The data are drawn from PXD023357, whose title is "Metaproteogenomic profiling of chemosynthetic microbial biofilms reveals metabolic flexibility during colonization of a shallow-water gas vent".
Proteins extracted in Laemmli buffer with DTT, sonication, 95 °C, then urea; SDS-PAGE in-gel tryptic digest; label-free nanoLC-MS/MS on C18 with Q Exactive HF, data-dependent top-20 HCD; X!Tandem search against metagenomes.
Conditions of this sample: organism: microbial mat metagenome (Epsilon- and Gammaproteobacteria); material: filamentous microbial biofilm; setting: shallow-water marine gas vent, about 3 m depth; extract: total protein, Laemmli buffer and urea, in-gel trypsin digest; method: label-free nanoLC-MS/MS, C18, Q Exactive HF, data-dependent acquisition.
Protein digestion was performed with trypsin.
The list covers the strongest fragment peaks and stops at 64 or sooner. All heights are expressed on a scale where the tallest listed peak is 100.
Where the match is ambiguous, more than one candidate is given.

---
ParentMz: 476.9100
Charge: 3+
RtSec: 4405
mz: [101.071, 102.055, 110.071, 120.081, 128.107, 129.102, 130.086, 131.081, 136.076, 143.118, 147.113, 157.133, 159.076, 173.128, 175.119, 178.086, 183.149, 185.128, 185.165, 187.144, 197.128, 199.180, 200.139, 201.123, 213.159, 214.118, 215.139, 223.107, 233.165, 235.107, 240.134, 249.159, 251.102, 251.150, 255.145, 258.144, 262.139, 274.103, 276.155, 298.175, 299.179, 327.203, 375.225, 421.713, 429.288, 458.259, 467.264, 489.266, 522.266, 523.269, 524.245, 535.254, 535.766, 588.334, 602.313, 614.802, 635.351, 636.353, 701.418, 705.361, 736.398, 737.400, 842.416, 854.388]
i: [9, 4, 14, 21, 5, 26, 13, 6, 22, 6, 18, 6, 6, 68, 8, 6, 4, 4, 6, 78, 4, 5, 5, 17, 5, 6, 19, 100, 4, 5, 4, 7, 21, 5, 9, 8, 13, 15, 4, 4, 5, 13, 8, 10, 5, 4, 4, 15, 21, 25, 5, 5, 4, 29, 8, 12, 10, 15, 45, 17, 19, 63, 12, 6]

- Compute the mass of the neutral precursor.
  A neutral mass of 1427.708 Da follows from (m/z − 1.00728) × 3.

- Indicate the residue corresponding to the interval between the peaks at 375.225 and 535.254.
  The residue matching the gap of 160.029 is cysteine (C) with carbamidomethylation, residue mass 160.031.

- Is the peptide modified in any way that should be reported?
  Yes. The peptide carries the following: carbamidomethylation on C10.

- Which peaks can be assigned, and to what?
  147.11 is y1; 276.16 is y2; 375.23 is y3; 535.25 is y4; 705.36 is y6; 842.42 is y7; 421.71 is y7++; 535.77 is y9++; 614.80 is y11++; 201.12 is b2; 129.10 is y1-H2O; 130.09 is y1-NH3; 258.14 is y2-H2O; 173.13 is a2; 274.10 is internal-SAD; 102.06 is imm. E; 110.07 is imm. H

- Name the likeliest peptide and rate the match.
  TVSADIHGIC[+57.0215]VEK
Reliability: confident, 99%
Runners-up: none found